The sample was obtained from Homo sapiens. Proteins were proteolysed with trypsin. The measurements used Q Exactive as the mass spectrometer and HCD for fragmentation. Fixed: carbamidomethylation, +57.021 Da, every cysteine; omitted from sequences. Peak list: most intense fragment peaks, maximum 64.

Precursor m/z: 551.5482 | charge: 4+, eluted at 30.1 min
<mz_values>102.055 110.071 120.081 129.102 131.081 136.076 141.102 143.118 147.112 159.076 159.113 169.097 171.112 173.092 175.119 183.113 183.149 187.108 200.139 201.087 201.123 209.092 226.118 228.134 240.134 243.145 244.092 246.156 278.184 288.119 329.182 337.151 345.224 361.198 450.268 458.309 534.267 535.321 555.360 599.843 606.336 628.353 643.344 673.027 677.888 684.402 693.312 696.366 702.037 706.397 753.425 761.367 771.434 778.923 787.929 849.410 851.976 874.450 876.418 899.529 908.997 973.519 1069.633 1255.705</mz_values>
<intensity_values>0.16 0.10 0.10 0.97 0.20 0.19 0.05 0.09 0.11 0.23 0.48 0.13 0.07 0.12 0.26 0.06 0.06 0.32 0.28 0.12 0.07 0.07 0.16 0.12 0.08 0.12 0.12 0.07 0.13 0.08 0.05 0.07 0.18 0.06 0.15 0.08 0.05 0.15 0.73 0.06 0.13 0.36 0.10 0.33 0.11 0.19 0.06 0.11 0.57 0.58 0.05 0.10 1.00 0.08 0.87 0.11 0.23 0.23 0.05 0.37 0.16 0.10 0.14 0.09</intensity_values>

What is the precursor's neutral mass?
2202.164 Da, calculated as (m/z − 1.00728) × 4.

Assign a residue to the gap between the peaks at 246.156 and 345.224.
That is a gap of 99.068, so it matches valine (V) (residue mass 99.068).

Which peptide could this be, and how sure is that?
1. VSAENKYGVGEGLKSEPIVAR (confidence 99%)

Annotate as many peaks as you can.
771.434 y7; 787.929 y15(2+); 555.360 y5; 706.397 y14(2+); 702.037 y20(3+); 159.113 a2; 899.529 y8; 628.353 y12(2+); 673.027 y19(3+); 187.108 b2; 175.119 y1; 159.076 int SA; 851.976 y16(2+); 131.081 int SA-CO; 136.076 imm Y; 684.402 y6; 345.224 y3; 908.997 y17(2+); 102.055 imm E; 450.268 y8(2+); 535.321 y10(2+); 1069.633 y10; 278.184 y5(2+); 606.336 y17(3+); 169.097 b2-H2O; 244.092 int EN; 201.087 int AE; 173.092 int AE-CO; 243.145 int NK; 849.410 b8; 677.888 y13(2+); 973.519 y18(2+); 1255.705 y12; 143.118 int GL-CO; 240.134 b3-H2O; 778.923 y15-H2O(2+); 458.309 y4; 288.119 int SAE; 246.156 y2; 171.112 int GL; 599.843 y11(2+); 753.425 y7-H2O

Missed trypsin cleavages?
Missed sites: 2, after K6 and K14.